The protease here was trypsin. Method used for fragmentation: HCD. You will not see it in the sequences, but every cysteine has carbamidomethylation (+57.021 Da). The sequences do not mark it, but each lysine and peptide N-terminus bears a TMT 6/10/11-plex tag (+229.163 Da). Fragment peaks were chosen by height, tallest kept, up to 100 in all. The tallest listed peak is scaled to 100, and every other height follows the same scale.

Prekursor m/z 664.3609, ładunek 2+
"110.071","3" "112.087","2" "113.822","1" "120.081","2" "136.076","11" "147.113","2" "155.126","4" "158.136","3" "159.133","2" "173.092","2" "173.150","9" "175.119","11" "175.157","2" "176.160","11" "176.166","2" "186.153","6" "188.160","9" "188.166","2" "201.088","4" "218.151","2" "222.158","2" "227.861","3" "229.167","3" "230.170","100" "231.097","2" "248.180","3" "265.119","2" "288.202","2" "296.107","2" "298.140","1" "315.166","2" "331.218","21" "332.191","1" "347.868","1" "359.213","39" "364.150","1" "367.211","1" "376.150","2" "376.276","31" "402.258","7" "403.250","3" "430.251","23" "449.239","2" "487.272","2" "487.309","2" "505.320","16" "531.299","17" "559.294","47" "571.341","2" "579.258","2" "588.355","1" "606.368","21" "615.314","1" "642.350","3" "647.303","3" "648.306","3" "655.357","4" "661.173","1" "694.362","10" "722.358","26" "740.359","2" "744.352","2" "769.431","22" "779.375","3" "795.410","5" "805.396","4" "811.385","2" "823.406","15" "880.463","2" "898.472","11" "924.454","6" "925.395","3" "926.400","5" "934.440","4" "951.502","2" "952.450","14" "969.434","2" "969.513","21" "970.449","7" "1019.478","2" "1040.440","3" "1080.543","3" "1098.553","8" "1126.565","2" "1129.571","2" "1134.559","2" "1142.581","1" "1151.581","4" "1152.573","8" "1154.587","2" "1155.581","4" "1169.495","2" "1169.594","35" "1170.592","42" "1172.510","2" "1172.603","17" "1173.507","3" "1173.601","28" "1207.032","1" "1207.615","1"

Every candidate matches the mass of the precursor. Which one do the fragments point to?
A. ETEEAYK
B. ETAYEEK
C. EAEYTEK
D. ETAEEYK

The answer is C. Ion matches (b and y): 4 for A, 8 for B, 12 for C and 5 for D.

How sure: firm, 99%
Identified fragments: 136.076 -> Imm-Y | 173.092 -> int(AE-CO) | 201.088 -> int(AE) | 230.170 -> tag ion | 231.097 -> int(TE) | 265.119 -> int(YT) | 331.218 -> a1 | 359.213 -> b1 | 364.150 -> int(AEY) | 376.276 -> y1 | 402.258 -> a2 | 430.251 -> b2 | 487.309 -> y2-H2O | 505.320 -> y2 | 531.299 -> a3 | 559.294 -> b3 | 588.355 -> y3-H2O | 606.368 -> y3 | 655.357 -> prec-H2O^2 | 694.362 -> a4 | 722.358 -> b4 | 769.431 -> y4 | 795.410 -> a5 | 805.396 -> b5-H2O | 823.406 -> b5 | 880.463 -> y5-H2O | 898.472 -> y5 | 924.454 -> a6 | 934.440 -> b6-H2O | 951.502 -> y6-H2O | 952.450 -> b6 | 969.513 -> y6